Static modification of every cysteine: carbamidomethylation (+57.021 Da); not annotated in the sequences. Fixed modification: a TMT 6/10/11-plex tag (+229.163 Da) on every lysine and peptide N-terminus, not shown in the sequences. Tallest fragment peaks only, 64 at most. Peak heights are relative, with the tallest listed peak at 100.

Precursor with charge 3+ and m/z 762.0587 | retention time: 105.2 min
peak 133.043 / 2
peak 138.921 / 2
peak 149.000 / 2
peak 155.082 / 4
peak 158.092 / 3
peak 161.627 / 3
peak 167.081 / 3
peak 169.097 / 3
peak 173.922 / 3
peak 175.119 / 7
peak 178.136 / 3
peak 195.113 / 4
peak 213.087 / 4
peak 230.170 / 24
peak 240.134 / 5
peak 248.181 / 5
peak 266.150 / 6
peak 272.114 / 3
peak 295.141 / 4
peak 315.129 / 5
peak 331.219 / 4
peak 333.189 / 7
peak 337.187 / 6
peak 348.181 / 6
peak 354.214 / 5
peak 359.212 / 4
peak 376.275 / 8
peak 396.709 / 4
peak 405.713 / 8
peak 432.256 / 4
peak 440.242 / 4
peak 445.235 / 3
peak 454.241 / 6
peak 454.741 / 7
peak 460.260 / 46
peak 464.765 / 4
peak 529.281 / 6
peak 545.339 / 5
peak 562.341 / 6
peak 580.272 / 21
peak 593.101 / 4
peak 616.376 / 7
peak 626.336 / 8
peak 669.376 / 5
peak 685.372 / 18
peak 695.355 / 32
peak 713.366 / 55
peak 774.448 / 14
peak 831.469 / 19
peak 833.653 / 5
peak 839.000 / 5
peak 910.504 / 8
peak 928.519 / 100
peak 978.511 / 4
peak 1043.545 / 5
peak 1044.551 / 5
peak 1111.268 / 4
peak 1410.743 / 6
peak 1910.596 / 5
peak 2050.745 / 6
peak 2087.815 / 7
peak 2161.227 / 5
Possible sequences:
#1 EM[Oxidation]SPSPPAAQDPGGTALVSAR: strong
Modifications: oxidation on M2 | Elemental formula: C93[13C]4H159N26[15N]O34S | Theoretical neutral mass: 2283.1368 Da | Precursor error: +7.6 ppm | Intensity explained: 59% | Bond coverage: 11 of 20 | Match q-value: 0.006 | Protein: Centrosomal protein of 170 kDa protein B (CEP170B, Q9Y4F5) | Location: 984-1004 | Observed mass: 2283.154 Da
Explained peaks:
y1-NH3: 158.092
y1: 175.119
tag ion: 230.170
internal-PAA: 240.134
internal-PPA: 266.150
internal-AQD: 315.129
a1: 331.219
y3: 333.189
internal-PPAA: 337.187
b1: 359.212
y4: 432.256
y10^2: 464.765
b3-CH4SO: 529.281
y5: 545.339
internal-PPAAQD: 580.272
y6: 616.376
b4-CH4SO: 626.336
b5-CH4SO: 713.366
y8: 774.448
y9: 831.469
y10-H2O: 910.504
y10: 928.519
b8-CH4SO: 978.511
y11: 1043.545
y11 iso1: 1044.551
y15: 1410.743

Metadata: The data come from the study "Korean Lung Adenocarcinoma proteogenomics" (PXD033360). The sample was obtained from Homo sapiens. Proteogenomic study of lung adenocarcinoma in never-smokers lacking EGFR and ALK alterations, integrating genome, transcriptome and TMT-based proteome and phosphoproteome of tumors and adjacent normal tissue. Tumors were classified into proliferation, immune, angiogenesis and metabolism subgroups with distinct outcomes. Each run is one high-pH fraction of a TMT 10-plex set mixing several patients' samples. Conditions of this sample: material: lung tissue; clinical group: never-smoker lung adenocarcinoma without EGFR or ALK alteration; extract: tryptic peptides, high-pH reversed-phase fraction, global proteome; fraction: 17. Enzyme: trypsin. How were the spectra acquired? On Q Exactive, using HCD.